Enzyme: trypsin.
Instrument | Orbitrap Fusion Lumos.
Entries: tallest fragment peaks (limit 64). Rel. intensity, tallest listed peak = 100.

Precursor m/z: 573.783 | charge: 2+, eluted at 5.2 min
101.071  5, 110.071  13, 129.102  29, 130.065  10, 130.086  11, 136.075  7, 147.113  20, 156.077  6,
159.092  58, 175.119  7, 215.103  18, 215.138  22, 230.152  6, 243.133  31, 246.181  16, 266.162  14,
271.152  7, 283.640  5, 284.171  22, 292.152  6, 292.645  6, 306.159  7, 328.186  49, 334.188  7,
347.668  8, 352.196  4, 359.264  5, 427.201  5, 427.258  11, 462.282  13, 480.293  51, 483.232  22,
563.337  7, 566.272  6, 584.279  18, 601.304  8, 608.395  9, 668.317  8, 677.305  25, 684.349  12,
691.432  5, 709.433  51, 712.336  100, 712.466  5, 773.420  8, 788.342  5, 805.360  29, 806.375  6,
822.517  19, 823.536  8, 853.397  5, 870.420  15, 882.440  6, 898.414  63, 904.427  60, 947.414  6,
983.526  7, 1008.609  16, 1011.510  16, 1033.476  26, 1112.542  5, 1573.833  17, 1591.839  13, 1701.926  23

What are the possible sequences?
IEVQNQEMR - 0.99

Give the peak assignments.
101.071,imm Q
175.119,y1
215.138,a2
243.133,b2
306.159,y2
677.305,y5
788.342,y6-17
805.360,y6
904.427,y7
1033.476,y8

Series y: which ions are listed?
y1, y2, y5, y6, y7 and y8.